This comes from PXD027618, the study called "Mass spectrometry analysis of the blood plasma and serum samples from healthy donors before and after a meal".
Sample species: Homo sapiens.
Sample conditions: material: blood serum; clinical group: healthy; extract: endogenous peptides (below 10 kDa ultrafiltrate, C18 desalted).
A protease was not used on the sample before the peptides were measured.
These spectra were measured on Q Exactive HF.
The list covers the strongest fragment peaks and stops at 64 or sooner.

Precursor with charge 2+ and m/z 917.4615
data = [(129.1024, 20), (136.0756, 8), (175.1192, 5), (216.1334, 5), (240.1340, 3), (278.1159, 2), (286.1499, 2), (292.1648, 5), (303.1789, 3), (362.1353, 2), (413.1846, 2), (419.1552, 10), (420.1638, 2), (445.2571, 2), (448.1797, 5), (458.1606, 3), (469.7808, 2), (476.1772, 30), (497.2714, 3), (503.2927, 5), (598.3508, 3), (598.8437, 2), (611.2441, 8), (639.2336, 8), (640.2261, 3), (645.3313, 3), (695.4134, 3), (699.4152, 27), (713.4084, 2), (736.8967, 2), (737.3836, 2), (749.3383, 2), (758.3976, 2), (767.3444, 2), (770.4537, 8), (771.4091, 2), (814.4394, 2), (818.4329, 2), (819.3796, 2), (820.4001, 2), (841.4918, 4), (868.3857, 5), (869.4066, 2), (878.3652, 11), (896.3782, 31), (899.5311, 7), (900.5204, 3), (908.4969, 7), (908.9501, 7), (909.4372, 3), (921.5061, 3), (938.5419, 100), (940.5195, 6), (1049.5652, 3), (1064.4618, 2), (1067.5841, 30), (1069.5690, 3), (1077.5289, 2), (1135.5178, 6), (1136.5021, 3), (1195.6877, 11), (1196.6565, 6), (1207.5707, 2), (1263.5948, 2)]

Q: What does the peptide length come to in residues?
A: It has 17 residues.

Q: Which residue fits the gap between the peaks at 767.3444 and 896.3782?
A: Gap of 129.0338 observed, consistent with residue mass 129.0426 for glutamate (E).

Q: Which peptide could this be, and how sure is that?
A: (pyro)-QSYGGYKEPAAPVSIQR
Conf.: almost certain, 99%

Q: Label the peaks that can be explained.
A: 136.0756 is Y immonium, 175.1192 is y1, 240.1340 is internal PAA, 278.1159 is internal YGG, 286.1499 is y2-NH3, 292.1648 is internal YK, 303.1789 is y2, 362.1353 is b3, 419.1552 is b4, 458.1606 is b5-H2O, 469.7808 is y9++, 476.1772 is b5, 503.2927 is y4, 598.3508 is y11++, 611.2441 is a6, 639.2336 is b6, 699.4152 is y6, 736.8967 is y14++, 749.3383 is b7-H2O, 767.3444 is b7, 770.4537 is y7, 818.4329 is y15++, 841.4918 is y8, 868.3857 is a8, 878.3652 is b8-H2O, 896.3782 is b8, 908.9501 is prec-NH3++, 921.5061 is y9-NH3, 938.5419 is y9, 1049.5652 is y10-H2O, 1064.4618 is b10, 1067.5841 is y10, 1135.5178 is b11, 1195.6877 is y11